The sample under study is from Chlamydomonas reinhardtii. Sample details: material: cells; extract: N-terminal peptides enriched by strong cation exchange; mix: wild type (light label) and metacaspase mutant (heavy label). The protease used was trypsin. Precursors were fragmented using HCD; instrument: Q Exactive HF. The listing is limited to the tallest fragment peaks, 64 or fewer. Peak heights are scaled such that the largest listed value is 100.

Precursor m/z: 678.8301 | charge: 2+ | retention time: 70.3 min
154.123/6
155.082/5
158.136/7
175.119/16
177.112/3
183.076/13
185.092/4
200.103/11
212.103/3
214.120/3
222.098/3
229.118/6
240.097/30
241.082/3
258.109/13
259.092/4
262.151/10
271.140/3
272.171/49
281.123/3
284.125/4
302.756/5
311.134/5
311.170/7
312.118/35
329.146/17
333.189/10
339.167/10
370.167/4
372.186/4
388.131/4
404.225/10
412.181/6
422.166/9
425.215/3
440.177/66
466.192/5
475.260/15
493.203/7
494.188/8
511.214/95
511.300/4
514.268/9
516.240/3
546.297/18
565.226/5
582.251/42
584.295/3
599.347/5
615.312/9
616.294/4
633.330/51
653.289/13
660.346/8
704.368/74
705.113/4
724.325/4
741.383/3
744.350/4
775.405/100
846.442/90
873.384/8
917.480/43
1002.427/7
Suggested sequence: [Gln->pyro-Glu]-QAEQAAAASAAAASR, probability 0.99
Formula: C54H89N19O22; Mass error: +2.0 ppm; Share of listed intensity explained: 81%; Backbone bonds with an ion: 13 of 14; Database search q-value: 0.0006; Organism: Chlamydomonas reinhardtii; Observed mass: 1355.646 Da
Annotation:
y1+ 175.119
y2+ 262.151
y3+ 333.189
y4+ 404.225
y5+ 475.260
y6+ 546.297
y7+ 633.330
y8+ 704.368
y9+ 775.405
y10+ 846.442
y11+ 917.480
b2+ 183.076
b3+ 312.118
b4+ 440.177
b5+ 511.214
b6+ 582.251
b7+ 653.289
b8+ 724.325
y12-H2O++ 514.268
b4-H2O+ 422.166
b5-H2O+ 493.203
b5-NH3+ 494.188
b6-NH3+ 565.226
a2+ 155.082
a3+ 284.125
a4+ 412.181
int(QA) 200.103
int(AAA) 214.120
int(EQ-H2O) 240.097
int(EQ) 258.109
int(QAA) 271.140
int(AEQ-H2O) 311.134
int(AEQ) 329.146